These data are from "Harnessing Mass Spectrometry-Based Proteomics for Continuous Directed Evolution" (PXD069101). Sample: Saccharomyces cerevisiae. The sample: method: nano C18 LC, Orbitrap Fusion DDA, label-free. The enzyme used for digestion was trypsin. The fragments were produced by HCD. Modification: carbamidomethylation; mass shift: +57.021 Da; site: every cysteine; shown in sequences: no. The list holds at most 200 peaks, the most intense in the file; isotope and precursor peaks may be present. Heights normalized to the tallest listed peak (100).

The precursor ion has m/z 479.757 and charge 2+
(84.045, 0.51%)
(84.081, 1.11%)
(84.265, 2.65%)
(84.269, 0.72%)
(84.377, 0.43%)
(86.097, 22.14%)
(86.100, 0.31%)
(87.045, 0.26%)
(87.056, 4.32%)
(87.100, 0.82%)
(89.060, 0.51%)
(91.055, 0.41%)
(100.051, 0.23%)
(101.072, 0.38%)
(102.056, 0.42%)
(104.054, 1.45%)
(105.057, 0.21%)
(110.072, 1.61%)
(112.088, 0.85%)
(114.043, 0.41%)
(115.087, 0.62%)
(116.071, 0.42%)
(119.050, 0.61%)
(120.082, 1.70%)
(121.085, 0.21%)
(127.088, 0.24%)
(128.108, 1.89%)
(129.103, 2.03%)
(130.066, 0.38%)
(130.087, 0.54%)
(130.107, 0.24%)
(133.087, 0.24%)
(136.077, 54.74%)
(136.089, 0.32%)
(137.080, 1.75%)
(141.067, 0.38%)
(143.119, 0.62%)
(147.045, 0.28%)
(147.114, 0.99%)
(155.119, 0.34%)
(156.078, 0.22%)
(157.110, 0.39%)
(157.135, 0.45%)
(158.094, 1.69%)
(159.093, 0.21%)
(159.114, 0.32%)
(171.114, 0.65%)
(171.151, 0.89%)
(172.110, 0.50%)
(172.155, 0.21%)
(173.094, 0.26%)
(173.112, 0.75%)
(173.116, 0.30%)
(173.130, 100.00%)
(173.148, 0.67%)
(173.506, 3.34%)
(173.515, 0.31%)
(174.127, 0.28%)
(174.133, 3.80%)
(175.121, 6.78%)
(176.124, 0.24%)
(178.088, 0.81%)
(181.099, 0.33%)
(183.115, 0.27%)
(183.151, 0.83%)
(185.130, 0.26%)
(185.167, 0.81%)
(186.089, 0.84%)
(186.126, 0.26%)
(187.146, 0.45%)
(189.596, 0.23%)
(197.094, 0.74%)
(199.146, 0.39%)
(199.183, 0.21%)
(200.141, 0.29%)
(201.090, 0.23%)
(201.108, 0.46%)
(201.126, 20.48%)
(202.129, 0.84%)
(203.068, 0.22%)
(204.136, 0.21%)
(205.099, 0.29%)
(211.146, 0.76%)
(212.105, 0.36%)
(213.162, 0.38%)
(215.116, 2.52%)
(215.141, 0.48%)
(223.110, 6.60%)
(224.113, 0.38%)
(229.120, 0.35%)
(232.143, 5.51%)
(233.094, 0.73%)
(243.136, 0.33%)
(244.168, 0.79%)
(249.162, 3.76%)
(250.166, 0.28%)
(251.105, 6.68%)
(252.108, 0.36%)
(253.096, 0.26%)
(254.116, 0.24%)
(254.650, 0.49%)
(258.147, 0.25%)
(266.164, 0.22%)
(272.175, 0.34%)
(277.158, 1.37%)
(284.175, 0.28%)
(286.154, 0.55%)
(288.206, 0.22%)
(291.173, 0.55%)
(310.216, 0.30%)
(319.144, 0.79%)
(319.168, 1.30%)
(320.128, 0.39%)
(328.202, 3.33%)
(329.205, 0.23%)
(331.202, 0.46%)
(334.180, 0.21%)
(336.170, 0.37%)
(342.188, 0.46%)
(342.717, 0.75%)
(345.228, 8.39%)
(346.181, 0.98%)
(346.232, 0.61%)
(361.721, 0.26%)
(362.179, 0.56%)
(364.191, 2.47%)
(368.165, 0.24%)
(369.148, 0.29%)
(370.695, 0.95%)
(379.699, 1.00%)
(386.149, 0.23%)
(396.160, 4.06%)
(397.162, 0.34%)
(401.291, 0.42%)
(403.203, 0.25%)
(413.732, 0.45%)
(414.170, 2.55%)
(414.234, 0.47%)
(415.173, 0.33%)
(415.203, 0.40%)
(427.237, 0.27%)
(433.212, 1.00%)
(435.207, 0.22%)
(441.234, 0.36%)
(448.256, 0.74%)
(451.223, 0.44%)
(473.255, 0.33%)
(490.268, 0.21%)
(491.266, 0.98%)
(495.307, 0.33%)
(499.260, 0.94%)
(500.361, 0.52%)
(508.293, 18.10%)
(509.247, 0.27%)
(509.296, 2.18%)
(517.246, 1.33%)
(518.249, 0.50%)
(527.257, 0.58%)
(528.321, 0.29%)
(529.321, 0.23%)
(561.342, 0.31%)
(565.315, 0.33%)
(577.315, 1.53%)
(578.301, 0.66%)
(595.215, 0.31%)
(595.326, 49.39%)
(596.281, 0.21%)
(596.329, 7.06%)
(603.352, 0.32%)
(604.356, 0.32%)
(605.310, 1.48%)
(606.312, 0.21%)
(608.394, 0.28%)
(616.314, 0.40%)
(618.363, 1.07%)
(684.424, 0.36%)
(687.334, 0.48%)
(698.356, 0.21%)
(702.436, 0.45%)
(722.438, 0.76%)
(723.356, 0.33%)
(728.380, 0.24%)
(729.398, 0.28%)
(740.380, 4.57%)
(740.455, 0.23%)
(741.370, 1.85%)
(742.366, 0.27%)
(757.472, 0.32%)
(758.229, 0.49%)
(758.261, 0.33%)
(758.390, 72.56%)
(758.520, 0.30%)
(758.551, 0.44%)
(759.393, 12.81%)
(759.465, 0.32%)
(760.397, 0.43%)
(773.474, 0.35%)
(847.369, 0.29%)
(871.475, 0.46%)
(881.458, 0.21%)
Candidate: SLYSYIGR
Match confidence: confident
Chemical formula: C44H67N11O13
Calculated mass: 957.4920 Da
Explained intensity: 84%
Precursor neutral mass: 957.499 Da
Order taken from the database: none
Assignments: 86.097 (immonium L/I) | 112.088 (immonium R-NH3) | 136.077 (immonium Y) | 137.080 (immonium Y+i) | 143.119 (internal IG-CO) | 157.110 (y1-H2O) | 158.094 (y1-NH3) | 171.114 (internal IG) | 173.130 (a2) | 175.121 (y1) | 176.124 (y1+i) | 183.115 (b2-H2O) | 201.126 (b2) | 202.129 (b2+i) | 215.116 (y2-NH3) | 223.110 (internal YS-CO) | 224.113 (internal YS-CO+i) | 232.143 (y2) | 233.094 (internal YS-H2O) | 249.162 (internal LY-CO) | 250.166 (internal LY-CO+i) | 251.105 (internal YS) | 252.108 (internal YS+i) | 254.650 (y4(2+)) | 277.158 (internal LY) | 328.202 (y3-NH3) | 329.205 (y3-NH3+i) | 334.180 (internal YIG) | 345.228 (y3) | 346.181 (b3-H2O) | 346.232 (y3+i) | 364.191 (b3) | 370.695 (y6-H2O(2+)) | 379.699 (y6(2+)) | 396.160 (internal YSY-H2O) | 397.162 (internal YSY-H2O+i) | 414.170 (internal YSY) | 415.173 (internal YSY+i) | 427.237 (y7-H2O(2+)) | 433.212 (b4-H2O) | 451.223 (b4) | 491.266 (y4-NH3) | 508.293 (y4) | 509.296 (y4+i) | 527.257 (internal LYSY) | 577.315 (y5-H2O) | 578.301 (y5-NH3) | 595.326 (y5) | 596.281 (b5-H2O) | 596.329 (y5+i) | 740.380 (y6-H2O) | 741.370 (y6-NH3) | 758.390 (y6) | 759.393 (y6+i) | 760.397 (y6+2i) | 871.475 (y7)